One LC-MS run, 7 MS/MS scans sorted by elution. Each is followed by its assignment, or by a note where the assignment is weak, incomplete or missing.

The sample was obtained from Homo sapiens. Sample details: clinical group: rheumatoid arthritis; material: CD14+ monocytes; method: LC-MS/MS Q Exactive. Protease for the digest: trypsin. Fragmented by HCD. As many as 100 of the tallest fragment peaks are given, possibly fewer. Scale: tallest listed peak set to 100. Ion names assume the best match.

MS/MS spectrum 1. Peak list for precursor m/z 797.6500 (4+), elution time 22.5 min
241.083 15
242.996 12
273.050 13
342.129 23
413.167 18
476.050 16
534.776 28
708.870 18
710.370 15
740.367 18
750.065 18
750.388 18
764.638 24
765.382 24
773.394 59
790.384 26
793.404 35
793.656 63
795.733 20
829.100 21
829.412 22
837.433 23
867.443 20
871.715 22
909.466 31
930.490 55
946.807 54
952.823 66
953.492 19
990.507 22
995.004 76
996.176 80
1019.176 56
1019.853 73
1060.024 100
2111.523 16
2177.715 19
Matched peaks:
- y12++, 708.870
- y13++, 773.394
- y14++, 837.433
- y18++, 1060.024
- y21+++, 829.100
- y23+++, 909.466
- y26+++, 1019.176
- y26++++, 764.638
- b9++, 534.776
- b20+++, 790.384
Peptide: MAEEKLTHKMEANKENREAQMAAKLER picked at isotope +1
Estimated confidence: moderate, 75%
Next best: MAEEKLTHKMEAN(+0.98)KENREAQMAAKLER [very low, 10%]
Source protein: Stathmin (STMN1, P16949)
Location: 96-122

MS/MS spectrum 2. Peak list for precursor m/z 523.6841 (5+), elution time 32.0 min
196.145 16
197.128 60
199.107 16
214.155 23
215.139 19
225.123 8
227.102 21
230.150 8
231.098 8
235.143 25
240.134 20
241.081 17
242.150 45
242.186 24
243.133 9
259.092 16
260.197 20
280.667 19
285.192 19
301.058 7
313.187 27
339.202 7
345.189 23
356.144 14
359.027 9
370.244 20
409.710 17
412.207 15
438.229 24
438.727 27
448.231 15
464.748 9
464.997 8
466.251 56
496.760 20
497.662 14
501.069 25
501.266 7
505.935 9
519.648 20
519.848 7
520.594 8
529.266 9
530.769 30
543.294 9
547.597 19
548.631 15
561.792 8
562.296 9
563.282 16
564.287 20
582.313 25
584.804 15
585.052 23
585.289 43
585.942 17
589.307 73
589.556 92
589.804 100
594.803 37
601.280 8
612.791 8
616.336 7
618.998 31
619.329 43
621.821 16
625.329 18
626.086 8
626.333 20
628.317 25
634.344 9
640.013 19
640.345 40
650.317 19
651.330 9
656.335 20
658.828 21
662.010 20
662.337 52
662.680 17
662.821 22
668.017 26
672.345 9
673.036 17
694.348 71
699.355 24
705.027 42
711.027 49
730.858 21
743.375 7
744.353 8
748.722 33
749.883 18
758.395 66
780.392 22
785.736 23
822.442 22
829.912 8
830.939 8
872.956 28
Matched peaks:
- y4++, 280.667
- y5++, 345.189
- y6++, 409.710
- y7++, 466.251
- y8++, 530.769
- y9++, 594.803
- y10++, 658.828
- y11++, 694.348
- y12++, 758.395
- y12+++, 505.935
- y13++, 822.442
- y13+++, 548.631
- y14++, 872.956
- y14+++, 582.313
- y16+++, 668.017
- y17+++, 711.027
- y18+++, 748.722
- b2, 242.186
- b3, 370.244
- y4-NH3, 543.294
- y5-NH3, 672.345
- y10-NH3++, 650.317
- y12-NH3++, 749.883
Peptide: LKQIEEQTKKAQQELEEQTRR picked at isotope +1
Estimated confidence: high, 90%
Source protein: Moesin (MSN, P26038)
Location: 351-371

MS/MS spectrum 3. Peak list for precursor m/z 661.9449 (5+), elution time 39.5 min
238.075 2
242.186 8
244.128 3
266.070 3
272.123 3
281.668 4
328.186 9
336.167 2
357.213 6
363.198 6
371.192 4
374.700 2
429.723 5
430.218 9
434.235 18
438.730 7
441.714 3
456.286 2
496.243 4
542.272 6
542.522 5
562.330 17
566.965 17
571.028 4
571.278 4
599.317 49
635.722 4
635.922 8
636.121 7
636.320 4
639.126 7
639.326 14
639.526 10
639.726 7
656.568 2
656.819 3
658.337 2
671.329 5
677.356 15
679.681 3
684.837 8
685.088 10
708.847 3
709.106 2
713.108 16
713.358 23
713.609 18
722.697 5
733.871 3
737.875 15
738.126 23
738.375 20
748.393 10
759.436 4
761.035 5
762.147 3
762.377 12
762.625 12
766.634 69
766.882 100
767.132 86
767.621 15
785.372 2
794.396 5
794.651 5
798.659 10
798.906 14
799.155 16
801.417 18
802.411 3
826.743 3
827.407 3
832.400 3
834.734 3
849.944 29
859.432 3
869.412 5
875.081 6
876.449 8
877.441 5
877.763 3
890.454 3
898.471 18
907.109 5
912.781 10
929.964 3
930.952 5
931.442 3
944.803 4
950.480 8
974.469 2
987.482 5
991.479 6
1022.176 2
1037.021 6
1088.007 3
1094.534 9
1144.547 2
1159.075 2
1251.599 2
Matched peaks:
- y3, 363.198
- y4, 434.235
- y5, 562.330
- y5++, 281.668
- y6, 677.356
- y7, 748.393
- y7++, 374.700
- y8, 876.449
- y8++, 438.730
- y9, 991.479
- y9++, 496.243
- y17+++, 679.681
- y18+++, 722.697
- y19+++, 761.035
- y21+++, 832.400
- y22+++, 875.081
- y23+++, 912.781
- y24+++, 950.480
- y27^5, 639.126
- b2, 242.186
- b3, 357.213
- b4, 456.286
- y8-NH3, 859.432
- y8-H2O++, 429.723
- y8-NH3++, 430.218
- precursor-NH3^5, 658.337
- y27^5 M+1, 639.326
- y27^5 M+2, 639.526
- y27^5 M+3, 639.726
Peptide: LKDVLLQVDDERRNAEQYKDQADKASTR picked at isotope +1
Estimated confidence: high, 90%
Source protein: Myosin-9 (MYH9, P35579)
Location: 1844-1871

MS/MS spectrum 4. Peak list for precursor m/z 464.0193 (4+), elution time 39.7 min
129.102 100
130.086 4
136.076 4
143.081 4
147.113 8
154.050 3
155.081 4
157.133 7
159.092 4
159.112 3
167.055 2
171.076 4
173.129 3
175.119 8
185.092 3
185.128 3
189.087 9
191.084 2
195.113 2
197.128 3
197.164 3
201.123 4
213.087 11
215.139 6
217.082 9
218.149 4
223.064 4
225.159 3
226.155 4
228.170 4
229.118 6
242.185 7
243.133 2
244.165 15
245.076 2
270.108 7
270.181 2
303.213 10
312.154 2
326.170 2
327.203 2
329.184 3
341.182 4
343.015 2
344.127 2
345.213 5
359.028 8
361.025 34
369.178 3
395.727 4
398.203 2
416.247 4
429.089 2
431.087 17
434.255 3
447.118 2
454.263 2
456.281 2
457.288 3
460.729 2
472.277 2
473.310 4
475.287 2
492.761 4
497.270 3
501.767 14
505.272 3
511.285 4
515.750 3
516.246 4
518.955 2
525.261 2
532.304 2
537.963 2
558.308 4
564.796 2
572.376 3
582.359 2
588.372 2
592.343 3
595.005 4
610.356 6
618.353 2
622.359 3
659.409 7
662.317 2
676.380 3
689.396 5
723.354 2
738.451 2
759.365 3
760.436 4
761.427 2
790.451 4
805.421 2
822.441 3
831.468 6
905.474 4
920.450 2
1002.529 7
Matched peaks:
- y1, 147.113
- y2, 244.165
- y3, 345.213
- y4, 473.310
- y5, 572.376
- y6, 659.409
- y7, 790.451
- y7++, 395.727
- y8, 905.474
- y9, 1002.529
- y9++, 501.767
- y10++, 558.308
- y11++, 622.359
- y14+++, 518.955
- y15+++, 537.963
- b2, 242.185
- b5, 511.285
- b6, 610.356
- b7, 738.451
- y1-H2O, 129.102
- y1-NH3, 130.086
- y2-H2O, 226.155
- y3-H2O, 327.203
- y4-NH3, 456.281
- y9-H2O++, 492.761
- b2-NH3, 225.159
- b6-H2O, 592.343
- a6, 582.359
- precursor+++, 618.353
- internal GPD, 270.108
- internal PDV, 312.154
- internal LPD, 326.170
- internal PDM, 344.127
- internal GPDV, 369.178
- internal KGPD, 398.203
- internal SVKT, 416.247
- internal KLPD, 454.263
Peptide: LKGPDVKLPDMSVKTPK
Estimated confidence: very high, 99%
Source protein: Neuroblast differentiation-associated protein AHNAK (AHNAK, Q09666)
Location: 680-696

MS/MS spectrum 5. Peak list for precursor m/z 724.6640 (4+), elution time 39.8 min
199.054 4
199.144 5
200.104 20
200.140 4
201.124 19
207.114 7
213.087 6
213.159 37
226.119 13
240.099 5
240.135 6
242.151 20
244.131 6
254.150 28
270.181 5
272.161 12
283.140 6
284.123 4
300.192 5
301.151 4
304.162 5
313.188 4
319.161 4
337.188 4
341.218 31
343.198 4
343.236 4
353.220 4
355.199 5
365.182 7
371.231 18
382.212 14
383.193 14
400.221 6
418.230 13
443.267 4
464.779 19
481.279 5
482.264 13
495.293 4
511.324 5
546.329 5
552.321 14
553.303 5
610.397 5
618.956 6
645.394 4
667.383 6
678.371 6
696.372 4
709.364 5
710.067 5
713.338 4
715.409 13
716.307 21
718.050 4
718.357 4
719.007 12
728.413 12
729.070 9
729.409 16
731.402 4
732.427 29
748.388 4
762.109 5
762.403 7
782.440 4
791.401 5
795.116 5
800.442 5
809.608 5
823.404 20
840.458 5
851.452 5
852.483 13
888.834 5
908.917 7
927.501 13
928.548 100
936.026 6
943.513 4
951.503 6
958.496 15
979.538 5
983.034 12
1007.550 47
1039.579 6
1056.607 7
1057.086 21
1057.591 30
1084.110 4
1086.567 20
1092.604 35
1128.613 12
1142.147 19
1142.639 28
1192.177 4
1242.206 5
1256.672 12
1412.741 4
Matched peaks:
- y3, 319.161
- y4, 418.230
- y5, 546.329
- y6, 645.394
- y7, 732.427
- y9, 928.548
- y9++, 464.779
- y10, 1056.607
- y21++, 1007.550
- y22++, 1057.086
- y23++, 1092.604
- y24++, 1142.147
- y26++, 1242.206
- b2, 213.159
- b3, 341.218
- y2-H2O, 244.131
- y3-H2O, 301.151
- y4-H2O, 400.221
- y10-NH3, 1039.579
- b5-H2O, 495.293
- internal ATV-H2O, 254.150
- internal VVA, 270.181
- internal ATV, 272.161
- internal TVV, 300.192
- internal LQA, 313.188
- internal ATVV, 371.231
- internal PVSVK, 511.324
- internal PVSVKV, 610.397
- y22++ M+1, 1057.591
- y24++ M+1, 1142.639
Peptide: VLQATVVAVGSGSKGKGGEIQPVSVKVGDK picked at isotope +1
Estimated confidence: high, 90%
Source protein: 10 kDa heat shock protein, mitochondrial (HSPE1, P61604)
Location: 41-70

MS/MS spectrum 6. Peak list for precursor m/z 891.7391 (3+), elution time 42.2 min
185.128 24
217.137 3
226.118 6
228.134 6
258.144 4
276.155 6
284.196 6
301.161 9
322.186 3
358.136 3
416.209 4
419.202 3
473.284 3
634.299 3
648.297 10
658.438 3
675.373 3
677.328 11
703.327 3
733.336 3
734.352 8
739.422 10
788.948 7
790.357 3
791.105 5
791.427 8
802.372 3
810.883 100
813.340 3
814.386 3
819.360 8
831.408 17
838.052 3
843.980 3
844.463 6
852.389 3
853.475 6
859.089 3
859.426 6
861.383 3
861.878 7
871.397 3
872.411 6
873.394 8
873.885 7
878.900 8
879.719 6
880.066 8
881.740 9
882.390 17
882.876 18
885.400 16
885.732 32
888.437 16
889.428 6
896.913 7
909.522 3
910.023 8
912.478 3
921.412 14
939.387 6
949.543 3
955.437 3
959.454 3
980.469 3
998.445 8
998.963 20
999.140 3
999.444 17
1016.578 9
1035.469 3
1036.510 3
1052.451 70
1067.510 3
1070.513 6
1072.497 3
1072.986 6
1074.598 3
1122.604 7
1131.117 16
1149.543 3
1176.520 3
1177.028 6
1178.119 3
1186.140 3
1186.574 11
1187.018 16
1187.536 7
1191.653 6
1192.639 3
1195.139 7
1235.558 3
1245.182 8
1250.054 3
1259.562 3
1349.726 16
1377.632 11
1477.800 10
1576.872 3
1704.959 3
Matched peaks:
- y2, 322.186
- y6, 677.328
- y7, 734.352
- y8, 831.408
- y8++, 416.209
- y9, 888.437
- y11, 1149.543
- y15, 1377.632
- y17++, 810.883
- y19++, 896.913
- y21++, 998.963
- y22++, 1072.497
- b3, 301.161
- b8, 733.336
- b11, 1052.451
- b13++, 648.297
- b18++, 819.360
- b20++, 921.412
- b22++, 998.445
- y3-NH3, 419.202
- y8-NH3, 814.386
- y9-NH3, 871.397
- y17-NH3++, 802.372
- precursor-H2O+++, 885.400
- precursor-NH3+++, 885.732
Peptide: SGRGGNFGFGDSRGGGGNFGPGPGSNFR picked at isotope +1
Estimated confidence: high, 90%
Source protein: Heterogeneous nuclear ribonucleoproteins A2/B1 (HNRNPA2B1, P22626)
Location: 201-228

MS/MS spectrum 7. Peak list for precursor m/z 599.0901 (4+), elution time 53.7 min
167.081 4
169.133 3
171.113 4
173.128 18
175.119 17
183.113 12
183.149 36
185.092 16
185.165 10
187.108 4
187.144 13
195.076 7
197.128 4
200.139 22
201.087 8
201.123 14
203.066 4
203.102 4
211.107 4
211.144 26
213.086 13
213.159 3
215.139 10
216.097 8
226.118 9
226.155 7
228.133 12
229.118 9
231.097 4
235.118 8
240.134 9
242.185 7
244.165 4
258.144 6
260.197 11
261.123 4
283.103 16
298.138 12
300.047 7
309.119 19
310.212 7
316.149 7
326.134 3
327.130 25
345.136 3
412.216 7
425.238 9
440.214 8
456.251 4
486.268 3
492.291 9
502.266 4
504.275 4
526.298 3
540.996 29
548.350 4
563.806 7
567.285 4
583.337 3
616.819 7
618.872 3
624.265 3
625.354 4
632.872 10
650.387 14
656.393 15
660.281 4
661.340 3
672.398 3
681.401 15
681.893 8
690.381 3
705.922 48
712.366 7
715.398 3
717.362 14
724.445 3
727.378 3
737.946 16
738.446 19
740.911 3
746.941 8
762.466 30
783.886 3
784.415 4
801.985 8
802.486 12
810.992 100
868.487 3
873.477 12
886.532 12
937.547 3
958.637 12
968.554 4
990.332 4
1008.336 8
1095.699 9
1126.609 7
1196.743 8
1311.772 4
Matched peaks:
- y2, 260.197
- y3++, 187.144
- y8, 958.637
- y9, 1095.699
- y9++, 548.350
- y10, 1196.743
- y11, 1311.772
- y11++, 656.393
- y12++, 705.922
- y13++, 762.466
- y14++, 810.992
- y14+++, 540.996
- y17++, 968.554
- b2, 231.097
- b3, 345.136
- b6, 660.281
- y2-H2O, 242.185
- y14-H2O++, 801.985
- b2-H2O, 213.086
- b3-H2O, 327.130
- b4-H2O, 440.214
- a2, 203.102
- internal LDS-H2O, 298.138
- internal PLV, 310.212
- internal LDS, 316.149
- internal PLVD, 425.238
- y14-H2O++ M+1, 802.486
Peptide: ETNLDSLPLVDTHSKRTLLIK
Estimated confidence: very high, 99%
Source protein: Vimentin (VIM, P08670)
Location: 425-445